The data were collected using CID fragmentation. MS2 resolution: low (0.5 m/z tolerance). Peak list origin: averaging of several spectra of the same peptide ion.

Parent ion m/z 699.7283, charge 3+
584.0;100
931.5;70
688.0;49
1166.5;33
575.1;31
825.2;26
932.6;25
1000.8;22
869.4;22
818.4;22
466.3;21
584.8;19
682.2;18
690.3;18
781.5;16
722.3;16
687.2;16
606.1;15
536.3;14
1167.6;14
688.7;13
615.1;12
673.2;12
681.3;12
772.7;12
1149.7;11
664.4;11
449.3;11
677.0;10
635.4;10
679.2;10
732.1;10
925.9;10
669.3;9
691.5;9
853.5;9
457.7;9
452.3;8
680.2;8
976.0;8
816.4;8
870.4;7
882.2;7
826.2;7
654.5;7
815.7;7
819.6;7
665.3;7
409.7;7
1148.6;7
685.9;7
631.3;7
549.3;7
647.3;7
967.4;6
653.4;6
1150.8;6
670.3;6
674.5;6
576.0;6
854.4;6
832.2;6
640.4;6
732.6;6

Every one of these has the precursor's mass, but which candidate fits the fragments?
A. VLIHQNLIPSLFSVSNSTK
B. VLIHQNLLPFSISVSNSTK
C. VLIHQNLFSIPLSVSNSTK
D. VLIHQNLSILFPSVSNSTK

A. Matches (b and y ions) = 20 for A, 18 for B, 16 for C and 15 for D.

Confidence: high
Annotated peaks: 449.3: y4, 536.3: y5, 635.4: y6, 722.3: y7, 869.4: y8, 1166.5: y11, 584.0: y11++, 640.4: y12++, 818.4: b7, 409.7: b7++, 931.5: b8, 466.3: b8++, 615.1: b11++, 732.1: b13++, 781.5: b14++, 825.2: b15++, 976.0: b18++, 631.3: y12-H2O++, 549.3: b10-H2O++, 688.0: y13-H2O++ or b12++, 819.6: b7 iso1, 870.4: y8 iso1, 932.6: b8 iso1, 1167.6: y11 iso1